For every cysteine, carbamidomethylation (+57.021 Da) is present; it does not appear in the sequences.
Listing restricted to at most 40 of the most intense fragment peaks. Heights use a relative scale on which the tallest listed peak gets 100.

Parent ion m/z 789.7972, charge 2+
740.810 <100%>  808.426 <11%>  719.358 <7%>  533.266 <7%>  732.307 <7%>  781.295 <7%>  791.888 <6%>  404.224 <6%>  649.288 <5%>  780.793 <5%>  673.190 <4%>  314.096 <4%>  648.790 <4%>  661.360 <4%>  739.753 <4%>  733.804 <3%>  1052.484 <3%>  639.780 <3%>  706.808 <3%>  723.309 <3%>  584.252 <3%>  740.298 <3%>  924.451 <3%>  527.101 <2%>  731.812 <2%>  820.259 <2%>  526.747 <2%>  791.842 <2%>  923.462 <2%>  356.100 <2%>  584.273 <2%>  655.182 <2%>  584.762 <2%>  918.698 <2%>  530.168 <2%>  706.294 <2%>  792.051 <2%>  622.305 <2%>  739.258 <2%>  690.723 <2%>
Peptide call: S[Phospho]DEDEDFKEQTR
How sure: confident, 99%
Competing matches: none
PTMs: phosphorylation on S1
Calculated mass: 1577.5883 Da
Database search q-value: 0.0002
From protein: Septin-2 (SEPTIN2, Q15019)
Residues: 218-229
Species: Homo sapiens
Measured neutral mass: 1577.580 Da
Specificity: one end was not made by the enzyme
Order not shown by the fragments: Q10-R12
Matched peaks: 404.22 -> y3, 533.27 -> y4, 661.36 -> y5, 808.43 -> y6, 923.46 -> y7, 1052.48 -> y8, 526.75 -> y8(2+), 584.27 -> y9(2+), 648.79 -> y10(2+), 706.29 -> y11(2+), 527.10 -> b4, 639.78 -> y10-H2O(2+), 314.10 -> b3-H3PO4, 673.19 -> b6-H3PO4, 820.26 -> b7-H3PO4, 740.81 -> precursor-H3PO4(2+), 780.79 -> precursor-H2O(2+), 781.30 -> precursor-NH3(2+), 649.29 -> y10(2+) iso1

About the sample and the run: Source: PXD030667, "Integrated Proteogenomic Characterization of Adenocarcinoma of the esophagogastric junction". The sample originates from Homo sapiens. The proteins had been digested by trypsin. The spectra were recorded on autoflex.